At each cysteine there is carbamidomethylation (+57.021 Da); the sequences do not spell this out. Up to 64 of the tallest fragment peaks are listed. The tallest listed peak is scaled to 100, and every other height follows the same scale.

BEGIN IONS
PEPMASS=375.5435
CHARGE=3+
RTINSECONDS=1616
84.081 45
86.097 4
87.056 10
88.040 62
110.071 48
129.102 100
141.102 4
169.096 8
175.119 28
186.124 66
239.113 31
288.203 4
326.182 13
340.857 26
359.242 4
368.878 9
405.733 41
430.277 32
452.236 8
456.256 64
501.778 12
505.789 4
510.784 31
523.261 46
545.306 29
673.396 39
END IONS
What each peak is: immonium K-NH3 at 84.081, immonium L/I at 86.097, a1 at 87.056, immonium D at 88.040, immonium H at 110.071, y1 at 175.119, a2 at 186.124, internal-TH at 239.113, y2 at 288.203, y3 at 359.242, y7++ at 405.733, y4 at 430.277, y8++ at 456.256, y9++ at 505.789, y5 at 545.306, y6 at 673.396
Sequence: NVTHKDAAIR - 99%
PTMs: none
Elemental formula: C47H81N17O15
Calculated monoisotopic mass: 1123.6098 Da
Mass error: -1.0 ppm
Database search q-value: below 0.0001
Source protein: Ubiquinone/menaquinone biosynthesis C-methyltransferase UbiE (ubiE, Q88D17)
Species: Pseudomonas putida
Order taken from the database: none

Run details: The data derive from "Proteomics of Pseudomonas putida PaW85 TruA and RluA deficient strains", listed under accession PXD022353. Organism of origin: Pseudomonas putida KT2440. Conditions of this sample: strain: PaW85 (KT2440 isogenic); material: whole cells; genotype: rluA deletion; medium: M9 glucose + casamino acids; time: mid-log phase. Enzyme used for proteolysis: trypsin. Instrument for these spectra: LTQ Orbitrap XL.